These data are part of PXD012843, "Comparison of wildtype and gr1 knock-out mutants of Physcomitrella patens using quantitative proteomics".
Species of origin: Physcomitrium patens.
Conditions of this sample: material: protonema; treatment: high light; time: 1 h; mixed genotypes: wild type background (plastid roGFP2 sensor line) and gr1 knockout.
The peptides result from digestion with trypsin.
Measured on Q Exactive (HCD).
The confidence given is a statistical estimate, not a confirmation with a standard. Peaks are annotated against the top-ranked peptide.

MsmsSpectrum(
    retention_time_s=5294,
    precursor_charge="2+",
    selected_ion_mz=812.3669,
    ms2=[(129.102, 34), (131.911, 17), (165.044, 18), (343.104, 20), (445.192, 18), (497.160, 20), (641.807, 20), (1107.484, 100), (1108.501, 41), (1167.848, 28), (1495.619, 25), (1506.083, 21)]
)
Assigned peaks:
mz,ion
1107.484,y10+
1495.619,y13+
Putative IDs:
- KDLC[+57.0215]PEC[+57.0215]DGAGFVR [60%]
- other [40%]